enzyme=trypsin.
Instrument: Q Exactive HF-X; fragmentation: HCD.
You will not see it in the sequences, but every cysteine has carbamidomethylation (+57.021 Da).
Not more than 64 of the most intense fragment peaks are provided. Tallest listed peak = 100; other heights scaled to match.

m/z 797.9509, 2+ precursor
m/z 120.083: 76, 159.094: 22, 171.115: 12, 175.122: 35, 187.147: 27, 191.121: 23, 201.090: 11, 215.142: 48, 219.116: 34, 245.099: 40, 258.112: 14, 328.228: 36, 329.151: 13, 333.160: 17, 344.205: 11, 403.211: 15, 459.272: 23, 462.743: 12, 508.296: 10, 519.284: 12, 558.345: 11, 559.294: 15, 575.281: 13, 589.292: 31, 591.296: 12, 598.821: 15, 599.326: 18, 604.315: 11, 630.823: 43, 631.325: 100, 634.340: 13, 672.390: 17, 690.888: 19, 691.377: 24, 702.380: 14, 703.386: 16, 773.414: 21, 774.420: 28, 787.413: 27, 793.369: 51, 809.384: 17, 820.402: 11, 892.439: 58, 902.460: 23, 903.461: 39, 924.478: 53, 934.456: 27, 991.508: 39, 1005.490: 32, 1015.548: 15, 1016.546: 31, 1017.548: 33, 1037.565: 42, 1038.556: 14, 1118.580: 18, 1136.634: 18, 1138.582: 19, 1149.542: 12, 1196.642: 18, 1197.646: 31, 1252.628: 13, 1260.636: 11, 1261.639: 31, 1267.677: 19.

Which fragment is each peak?
175.122 [y1 +R], 672.390 [y6], 787.413 [y7 +D], 924.478 [y8 +H], 462.743 [y8^2+], 1037.565 [y9 +L], 519.284 [y9^2+], 1136.634 [y10 +V], 1267.677 [y11 +M], 634.340 [y11^2+], 690.888 [y12^2+ +I], 215.142 [b2 +TI], 328.228 [b3 +I], 459.272 [b4 +M], 558.345 [b5 +V], 702.380 [b13-NH3^2+], 187.147 [a2], 344.205 [int(IMV)]

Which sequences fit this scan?
- TIIMVLHDLNQAAR, probability 99%
Further peaks fit a co-eluting peptide: FANPM(ox)IEALWNNR, 2+, precursor 796.40. Ions: 219.116 [b2], 333.160 [b3], 403.211 [y3], 589.292 [y4], 773.414 [y6], 902.460 [y7], 1015.548 [y8]